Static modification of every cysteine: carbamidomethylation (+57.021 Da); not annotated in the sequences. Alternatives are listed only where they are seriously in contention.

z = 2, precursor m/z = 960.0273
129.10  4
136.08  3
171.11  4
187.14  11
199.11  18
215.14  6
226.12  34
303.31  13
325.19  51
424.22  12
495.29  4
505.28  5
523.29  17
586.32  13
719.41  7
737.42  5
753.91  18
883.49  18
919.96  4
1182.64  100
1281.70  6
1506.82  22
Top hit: TLPTPQVPTTPVTPAEAAK, very likely
Modifications: none
Chemical formula: C86H143N21O28
Monoisotopic mass: 1918.0411 Da
Precursor error: -0.6 ppm
Cleavages seen: 6 of 18
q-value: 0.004
Peak assignments: y12+ at 1182.64; PQV internal at 325.19; PQ internal at 226.12; y15+ at 1506.82; y15++ at 753.91; PT internal at 199.11; y9+ at 883.49; PTPQV internal at 523.29; y6+ at 586.32; PTPQ internal at 424.22; a2+ at 187.14; b7-H2O+ at 719.41; b2+ at 215.14; y13+ at 1281.70; b7+ at 737.42; y1-H2O+ at 129.10; PT-CO internal at 171.11

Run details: The peptides come from proteins digested with trypsin. Tandem mass spectra were obtained on Q Exactive HF.